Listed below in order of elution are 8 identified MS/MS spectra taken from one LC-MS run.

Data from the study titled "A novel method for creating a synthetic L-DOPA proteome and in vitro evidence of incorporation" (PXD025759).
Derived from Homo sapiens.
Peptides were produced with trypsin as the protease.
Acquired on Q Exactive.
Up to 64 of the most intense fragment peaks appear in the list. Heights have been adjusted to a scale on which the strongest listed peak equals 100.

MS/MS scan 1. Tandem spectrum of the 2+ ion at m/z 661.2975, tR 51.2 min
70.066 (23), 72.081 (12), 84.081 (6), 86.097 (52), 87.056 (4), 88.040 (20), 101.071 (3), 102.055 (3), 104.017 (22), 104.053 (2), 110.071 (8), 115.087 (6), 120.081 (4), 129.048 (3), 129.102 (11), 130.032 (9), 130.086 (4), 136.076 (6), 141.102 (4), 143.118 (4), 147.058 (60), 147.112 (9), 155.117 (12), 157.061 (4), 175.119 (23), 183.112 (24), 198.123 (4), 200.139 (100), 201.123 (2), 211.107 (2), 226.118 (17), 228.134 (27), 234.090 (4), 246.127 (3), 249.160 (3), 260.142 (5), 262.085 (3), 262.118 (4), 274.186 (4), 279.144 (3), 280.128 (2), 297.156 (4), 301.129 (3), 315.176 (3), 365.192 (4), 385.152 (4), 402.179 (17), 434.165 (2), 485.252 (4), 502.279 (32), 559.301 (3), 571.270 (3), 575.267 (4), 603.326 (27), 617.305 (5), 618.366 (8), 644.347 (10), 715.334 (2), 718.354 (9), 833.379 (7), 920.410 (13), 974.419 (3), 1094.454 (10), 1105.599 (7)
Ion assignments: 70.066 P immonium, 72.081 V immonium, 86.097 L/I immonium, 87.056 a1, 88.040 D immonium, 104.053 M immonium, 175.119 y1, 200.139 a2, 211.107 b2-NH3, 228.134 b2, 234.090 internal C(pam)S-CO, 262.085 internal C(pam)S, 274.186 y2, 385.152 b3-NH3, 402.179 b3, 485.252 y4-NH3, 502.279 y4, 603.326 y5, 718.354 y6, 833.379 y7, 920.410 y8, 1094.454 y9
Best hit: NLC(pam)SDDTPMVR, near certain, 99%
Formula: C52H88N16O20S2
Source protein: Serine/threonine-protein phosphatase 2A 65 kDa regulatory subunit A alpha isoform (PPP2R1A, P30153)
Order not shown by the fragments: N1-L2, P8-M9

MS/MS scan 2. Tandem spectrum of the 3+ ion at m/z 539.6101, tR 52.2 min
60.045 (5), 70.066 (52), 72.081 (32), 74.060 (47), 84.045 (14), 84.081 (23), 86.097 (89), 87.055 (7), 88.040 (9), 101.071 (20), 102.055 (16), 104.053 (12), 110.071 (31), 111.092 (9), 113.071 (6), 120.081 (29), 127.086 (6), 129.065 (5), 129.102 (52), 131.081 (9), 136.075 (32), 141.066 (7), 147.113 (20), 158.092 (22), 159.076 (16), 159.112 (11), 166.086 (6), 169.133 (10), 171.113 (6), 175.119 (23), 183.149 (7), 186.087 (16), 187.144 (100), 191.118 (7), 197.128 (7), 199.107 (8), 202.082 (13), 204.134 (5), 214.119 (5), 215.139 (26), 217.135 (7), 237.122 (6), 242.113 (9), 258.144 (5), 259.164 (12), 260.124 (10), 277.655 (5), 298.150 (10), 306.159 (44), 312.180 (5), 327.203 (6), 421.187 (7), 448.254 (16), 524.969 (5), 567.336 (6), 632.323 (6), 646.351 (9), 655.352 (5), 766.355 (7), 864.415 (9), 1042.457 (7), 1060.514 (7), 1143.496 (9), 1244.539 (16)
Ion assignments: 70.066 P immonium, 72.081 V immonium, 74.060 y1^2+, 84.045 E-H2O immonium, 84.081 K-NH3 immonium, 88.040 D immonium, 102.055 E immonium, 120.081 F immonium, 129.102 y1-H2O, 147.113 y1, 204.134 y2, 448.254 y4, 646.351 y6
Best hit: VKDPTEEATPTPFGK, very likely, 90%
Formula: C72H113N17O25
Source protein: Rab3 GTPase-activating protein non-catalytic subunit (RAB3GAP2, Q9H2M9)
Order not shown by the fragments: V1-T9, P10-T11, P12-F13

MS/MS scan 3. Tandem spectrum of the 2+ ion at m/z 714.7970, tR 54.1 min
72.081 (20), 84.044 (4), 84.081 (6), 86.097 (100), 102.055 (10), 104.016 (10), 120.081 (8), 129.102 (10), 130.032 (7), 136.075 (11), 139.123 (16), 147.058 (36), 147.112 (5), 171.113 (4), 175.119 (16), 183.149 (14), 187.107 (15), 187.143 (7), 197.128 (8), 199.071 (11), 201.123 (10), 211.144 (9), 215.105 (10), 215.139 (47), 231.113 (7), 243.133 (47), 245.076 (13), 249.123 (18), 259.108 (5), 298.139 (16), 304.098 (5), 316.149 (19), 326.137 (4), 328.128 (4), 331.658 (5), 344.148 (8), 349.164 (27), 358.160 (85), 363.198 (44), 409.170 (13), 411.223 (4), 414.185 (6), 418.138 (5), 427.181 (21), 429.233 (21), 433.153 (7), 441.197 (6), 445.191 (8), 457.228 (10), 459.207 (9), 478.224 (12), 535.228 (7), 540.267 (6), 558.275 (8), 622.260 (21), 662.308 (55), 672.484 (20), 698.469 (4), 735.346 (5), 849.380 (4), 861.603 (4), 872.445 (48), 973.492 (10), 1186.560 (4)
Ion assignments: 84.044 E-H2O immonium, 86.097 L/I immonium, 102.055 a1, 120.081 F immonium, 175.119 y1, 249.123 a2, 259.108 b2-H2O, 349.164 y2, 418.138 internal C(pam)EN, 433.153 b3-H2O, 535.228 y4, 622.260 y5, 735.346 y6, 849.380 y7
Best hit: EFC(pam)ENLSADC(pam)R, near certain, 99%
Formula: C57H89N17O22S2
Source protein: Serine/threonine-protein phosphatase 2A 65 kDa regulatory subunit A alpha isoform (PPP2R1A, P30153)
Order not shown by the fragments: E1-E4, A8-D9
Probably co-isolated: IEDVTPIPSDSTR (2+), giving 243.133 b2, 358.160 b3, 363.198 y3, 457.228 b4, 478.224 y4, 558.275 b5, 662.308 y6, 872.445 y8, 973.492 y9

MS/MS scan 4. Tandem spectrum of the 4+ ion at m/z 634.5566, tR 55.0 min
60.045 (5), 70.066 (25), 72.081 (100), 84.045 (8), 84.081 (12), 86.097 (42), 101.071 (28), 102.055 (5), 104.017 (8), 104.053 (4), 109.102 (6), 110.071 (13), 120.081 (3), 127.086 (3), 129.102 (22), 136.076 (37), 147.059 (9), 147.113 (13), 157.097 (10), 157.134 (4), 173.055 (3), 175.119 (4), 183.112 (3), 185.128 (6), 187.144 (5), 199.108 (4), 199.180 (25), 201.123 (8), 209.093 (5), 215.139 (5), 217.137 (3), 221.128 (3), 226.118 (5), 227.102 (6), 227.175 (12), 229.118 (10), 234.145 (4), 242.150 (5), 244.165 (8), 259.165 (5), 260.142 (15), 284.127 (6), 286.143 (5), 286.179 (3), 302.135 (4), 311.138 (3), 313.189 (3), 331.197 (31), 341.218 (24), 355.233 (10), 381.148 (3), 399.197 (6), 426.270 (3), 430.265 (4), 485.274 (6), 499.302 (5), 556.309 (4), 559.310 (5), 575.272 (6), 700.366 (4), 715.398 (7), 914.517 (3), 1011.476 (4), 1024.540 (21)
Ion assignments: 60.045 S immonium, 70.066 P immonium, 72.081 V immonium, 84.045 E-H2O immonium, 84.081 K-NH3 immonium, 86.097 L/I immonium, 102.055 E immonium, 110.071 H immonium, 129.102 a2, 136.076 Y immonium, 147.113 y1, 157.097 b2, 187.144 internal IT-CO, 199.108 internal PE-CO, 201.123 internal EV-CO, 209.093 internal PE-H2O, 215.139 internal IT, 227.102 internal PE, 229.118 internal EV, 244.165 y2, 286.143 b3, 341.218 y3, 485.274 y5, 556.309 y6, 700.366 y8
Best hit: VGEVC(pam)HITC(pam)KPEYAYGSAGSPPK, very likely, 90%
Formula: C111H171N29O35S2
Source protein: Peptidyl-prolyl cis-trans isomerase FKBP4 (FKBP4, Q02790)
Order not shown by the fragments: V1-G2, V4-Y15, G16-S17, G19-S20
Probably co-isolated: LLQAQGVEVPSK (2+), giving 227.175 b2, 234.145 y2, 331.197 y3, 355.233 b3, 426.270 b4, 430.265 y4, 559.310 y5, 715.398 y7

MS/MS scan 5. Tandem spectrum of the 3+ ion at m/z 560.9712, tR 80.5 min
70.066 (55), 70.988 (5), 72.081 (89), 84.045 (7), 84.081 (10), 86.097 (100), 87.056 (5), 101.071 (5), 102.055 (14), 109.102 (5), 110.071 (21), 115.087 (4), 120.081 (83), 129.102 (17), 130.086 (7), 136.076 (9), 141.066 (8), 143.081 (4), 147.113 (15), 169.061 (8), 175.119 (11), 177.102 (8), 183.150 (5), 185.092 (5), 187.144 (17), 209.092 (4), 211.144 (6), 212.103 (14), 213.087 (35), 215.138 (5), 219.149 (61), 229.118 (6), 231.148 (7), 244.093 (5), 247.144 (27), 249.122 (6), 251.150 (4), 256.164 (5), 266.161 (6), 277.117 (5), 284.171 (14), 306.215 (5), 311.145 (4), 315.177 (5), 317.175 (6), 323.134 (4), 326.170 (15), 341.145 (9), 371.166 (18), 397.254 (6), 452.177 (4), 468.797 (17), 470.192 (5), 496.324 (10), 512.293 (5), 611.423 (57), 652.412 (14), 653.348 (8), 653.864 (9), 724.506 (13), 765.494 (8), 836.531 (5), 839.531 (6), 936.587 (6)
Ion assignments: 70.066 P immonium, 72.081 V immonium, 84.045 E-H2O immonium, 84.081 K-NH3 immonium, 86.097 L/I immonium, 87.056 N immonium, 102.055 E immonium, 110.071 H immonium, 120.081 F immonium, 129.102 y1-H2O, 130.086 y1-NH3, 147.113 y1, 212.103 internal PN, 219.149 a2, 244.093 internal NE, 247.144 b2, 249.122 internal FE-CO, 251.150 internal LH, 256.164 internal GVV, 266.161 y2-H2O, 277.117 internal FE, 284.171 y2, 323.134 internal EPN-H2O, 341.145 internal EPN, 397.254 y3, 496.324 y4, 652.412 y6, 765.494 y7, 836.531 y8
Best hit: VFEPNEEALGVVLHK, near certain, 99%
Formula: C77H121N19O23
Source protein: Mitochondrial import inner membrane translocase subunit TIM44 (TIMM44, O43615)
Order not shown by the fragments: V1-F2, E3-E7, G10-V11
Probably co-isolated: ANPDLPILIR (2+), giving 175.119 y1, 611.423 y5, 724.506 y6, 839.531 y7, 936.587 y8

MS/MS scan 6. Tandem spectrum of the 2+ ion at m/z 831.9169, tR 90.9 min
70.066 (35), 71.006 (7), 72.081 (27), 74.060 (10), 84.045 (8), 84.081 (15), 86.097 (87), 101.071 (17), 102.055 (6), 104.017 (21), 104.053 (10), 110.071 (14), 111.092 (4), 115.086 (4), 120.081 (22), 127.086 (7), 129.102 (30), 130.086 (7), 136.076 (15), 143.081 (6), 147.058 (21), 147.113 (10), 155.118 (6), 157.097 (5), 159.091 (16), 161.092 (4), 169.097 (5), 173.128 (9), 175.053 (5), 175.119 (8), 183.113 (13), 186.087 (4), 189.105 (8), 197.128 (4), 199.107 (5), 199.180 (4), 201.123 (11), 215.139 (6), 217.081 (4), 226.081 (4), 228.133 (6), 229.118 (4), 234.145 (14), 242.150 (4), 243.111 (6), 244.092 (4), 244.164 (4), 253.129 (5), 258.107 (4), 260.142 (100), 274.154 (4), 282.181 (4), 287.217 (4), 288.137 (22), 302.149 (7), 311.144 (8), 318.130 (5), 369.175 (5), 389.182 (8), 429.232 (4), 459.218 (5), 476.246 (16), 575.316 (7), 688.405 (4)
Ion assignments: 72.081 V immonium, 74.060 T immonium, 84.045 E-H2O immonium, 84.081 K-NH3 immonium, 86.097 L/I immonium, 101.071 Q immonium, 102.055 E immonium, 129.102 y1-H2O, 130.086 y1-NH3, 147.058 a1, 147.113 y1, 197.128 internal IT-H2O, 215.139 internal IT, 217.081 internal TD, 234.145 y2, 242.150 internal LQ, 243.111 internal NQ, 258.107 internal QE, 260.142 a2, 288.137 b2, 318.130 internal TDT, 389.182 b3, 459.218 y4-NH3, 476.246 y4, 575.316 y5, 688.405 y6
Best hit: C(pam)ITDTLQELVNQSK, very likely, 90%
Formula: C69H119N19O26S
Source protein: Nuclear pore complex protein Nup155 (NUP155, O75694)
Order not shown by the fragments: C1-I2, D4-E8, N11-Q12

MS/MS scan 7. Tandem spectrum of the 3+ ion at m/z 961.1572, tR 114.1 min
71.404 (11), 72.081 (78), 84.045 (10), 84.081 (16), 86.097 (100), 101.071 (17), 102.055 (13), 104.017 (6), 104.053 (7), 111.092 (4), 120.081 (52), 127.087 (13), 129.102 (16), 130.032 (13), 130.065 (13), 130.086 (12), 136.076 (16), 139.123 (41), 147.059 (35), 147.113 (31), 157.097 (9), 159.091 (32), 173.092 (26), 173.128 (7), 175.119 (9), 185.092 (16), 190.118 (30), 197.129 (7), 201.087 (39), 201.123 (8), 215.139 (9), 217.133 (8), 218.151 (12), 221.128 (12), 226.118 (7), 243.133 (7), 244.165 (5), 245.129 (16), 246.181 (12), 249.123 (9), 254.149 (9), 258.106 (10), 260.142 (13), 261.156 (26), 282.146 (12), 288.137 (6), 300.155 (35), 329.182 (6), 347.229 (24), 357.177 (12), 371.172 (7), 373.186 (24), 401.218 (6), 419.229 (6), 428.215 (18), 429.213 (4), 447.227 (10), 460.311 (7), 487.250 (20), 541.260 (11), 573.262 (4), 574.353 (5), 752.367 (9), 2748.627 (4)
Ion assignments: 72.081 V immonium, 84.045 E-H2O immonium, 84.081 K-NH3 immonium, 86.097 L/I immonium, 101.071 Q immonium, 102.055 a1, 120.081 F immonium, 129.102 y1-H2O, 130.086 y1-NH3, 147.113 y1, 173.092 a2, 173.128 internal TV-CO, 197.129 internal IT-H2O, 201.087 b2, 201.123 internal TV, 215.139 internal IT, 217.133 internal FP-CO, 221.128 internal TF-CO, 226.118 internal QP, 245.129 internal FP, 246.181 y2, 249.123 internal TF, 260.142 internal C(pam)I-CO, 282.146 b3-H2O, 288.137 internal C(pam)I, 300.155 b3, 329.182 internal NLT, 347.229 y3, 373.186 internal PFQ, 419.229 a4, 429.213 b4-H2O, 447.227 b4, 460.311 y4, 541.260 internal PGSVAE, 574.353 y5
Best hit: EAVFPFQPGSVAEVC(pam)ITFDQANLTVK, very likely, 90%
Formula: C131H201N31O40S
Source protein: Galectin-1 (LGALS1, P09382)
Order not shown by the fragments: E1-A2, P5-A21

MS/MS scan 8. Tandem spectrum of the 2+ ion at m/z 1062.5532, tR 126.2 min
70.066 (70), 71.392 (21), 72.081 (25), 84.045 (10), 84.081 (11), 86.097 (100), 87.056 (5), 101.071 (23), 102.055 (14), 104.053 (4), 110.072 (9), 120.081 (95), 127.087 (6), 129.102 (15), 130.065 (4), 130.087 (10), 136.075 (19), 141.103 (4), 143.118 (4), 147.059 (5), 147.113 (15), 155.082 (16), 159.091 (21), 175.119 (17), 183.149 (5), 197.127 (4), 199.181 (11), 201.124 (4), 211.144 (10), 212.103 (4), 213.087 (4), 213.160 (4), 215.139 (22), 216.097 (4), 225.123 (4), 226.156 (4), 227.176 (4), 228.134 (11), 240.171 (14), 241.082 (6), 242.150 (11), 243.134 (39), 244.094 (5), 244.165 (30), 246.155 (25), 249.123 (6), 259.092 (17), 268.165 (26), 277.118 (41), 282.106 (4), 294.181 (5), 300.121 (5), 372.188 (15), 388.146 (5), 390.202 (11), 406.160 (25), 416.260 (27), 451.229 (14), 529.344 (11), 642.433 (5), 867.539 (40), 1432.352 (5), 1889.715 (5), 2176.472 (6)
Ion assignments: 70.066 P immonium, 84.045 E-H2O immonium, 86.097 L/I immonium, 102.055 a1, 120.081 F immonium, 127.087 internal PG-CO, 155.082 internal PG, 175.119 y1, 183.149 internal LP-CO, 199.181 internal II-CO, 211.144 internal LP, 215.139 a2, 225.123 b2-H2O, 227.176 internal II, 241.082 internal EE-H2O, 242.150 internal GAI, 243.134 b2, 246.155 y2, 249.123 internal FE-CO, 259.092 internal EE, 268.165 internal LPG, 277.118 internal FE, 372.188 b3-H2O, 390.202 b3, 406.160 internal FEE, 416.260 y4, 529.344 y5, 642.433 y6, 867.539 y9
Best hit: ELFEEFDSFLPGAIIGIAR, very likely, 90%
Formula: C100H150N22O29
Source protein: Xyloside xylosyltransferase 1 (XXYLT1, Q8NBI6)
Order not shown by the fragments: E1-L2, E4-L10, P11-A13, G16-I17